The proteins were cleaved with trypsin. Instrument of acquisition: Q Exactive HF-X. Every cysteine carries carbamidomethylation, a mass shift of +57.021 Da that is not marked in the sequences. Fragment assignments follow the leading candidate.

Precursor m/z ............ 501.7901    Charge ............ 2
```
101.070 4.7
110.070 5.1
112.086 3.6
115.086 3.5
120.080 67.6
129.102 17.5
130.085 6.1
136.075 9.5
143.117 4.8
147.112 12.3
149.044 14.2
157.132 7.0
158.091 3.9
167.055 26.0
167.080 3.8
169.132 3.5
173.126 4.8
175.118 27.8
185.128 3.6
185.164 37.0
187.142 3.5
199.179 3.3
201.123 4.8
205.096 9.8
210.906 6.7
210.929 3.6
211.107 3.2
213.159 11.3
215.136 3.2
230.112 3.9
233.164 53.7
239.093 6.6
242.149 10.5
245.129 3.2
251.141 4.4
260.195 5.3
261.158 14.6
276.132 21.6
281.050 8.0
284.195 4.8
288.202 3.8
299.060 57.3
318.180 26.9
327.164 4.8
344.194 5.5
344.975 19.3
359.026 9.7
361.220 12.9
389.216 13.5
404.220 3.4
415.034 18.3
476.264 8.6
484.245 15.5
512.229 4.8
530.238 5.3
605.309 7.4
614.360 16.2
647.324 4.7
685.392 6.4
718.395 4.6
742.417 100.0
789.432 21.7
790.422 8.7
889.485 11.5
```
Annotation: 175.118 is y1+ +R, 404.220 is y4+ +SAA, 251.141 is y5++ +P, 614.360 is y6+ +I, 685.392 is y7+ +A, 742.417 is y8+ +G, 889.485 is y9+ +F, 261.158 is b2+ +LF, 318.180 is b3+ +G, 389.216 is b4+ +A, 158.091 is y1-NH3+, 484.245 is y5-NH3+, 233.164 is a2+, 361.220 is a4+, 157.132 is internal AI-CO, 185.128 is internal AI, 205.096 is internal FG, 230.112 is internal SAA, 242.149 is internal GAI, 276.132 is internal FGA, 327.164 is internal PSAA, 112.086 is immonium R-NH3, 120.080 is immonium F
Top candidate: LFGAIPSAAR
Match confidence: 99%
PTMs: none | Elemental formula: C46H75N13O12 | Explained intensity: 53% | Bond coverage: 7 of 9 | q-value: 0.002 | Stretches of unproven order: S7-A9